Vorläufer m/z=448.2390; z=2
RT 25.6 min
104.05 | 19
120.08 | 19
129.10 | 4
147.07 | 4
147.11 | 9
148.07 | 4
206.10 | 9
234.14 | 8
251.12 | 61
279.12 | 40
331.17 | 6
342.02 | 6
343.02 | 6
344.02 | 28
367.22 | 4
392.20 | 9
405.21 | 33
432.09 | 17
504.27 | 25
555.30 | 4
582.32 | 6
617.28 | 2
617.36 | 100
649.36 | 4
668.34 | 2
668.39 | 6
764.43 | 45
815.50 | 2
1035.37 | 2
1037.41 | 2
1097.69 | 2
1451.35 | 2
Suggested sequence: MFLVGNSK
Certainty: 0.99
Other possibilities: none in contention
Mods: none; Molecular formula: C40H66N10O11S; Matched intensity: 77%; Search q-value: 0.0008; Protein's organism: Cicer arietinum; Order not shown by the fragments: G5-N6
Peak identities:
ion	m/z
M immonium	104.05
F immonium	120.08
y1-H2O	129.10
y1	147.11
y2	234.14
a2	251.12
b2	279.12
b3	392.20
y4	405.21
y5	504.27
y6	617.36
y7	764.43

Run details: Sample species: Cicer arietinum. Phenol extraction with methanolic ammonium acetate precipitation, TFE-based in-solution trypsin digestion, TiO2 phosphopeptide enrichment; LC-MS/MS on TripleTOF 6600. Proteolysis was carried out with trypsin. Which instrument? TripleTOF 6600.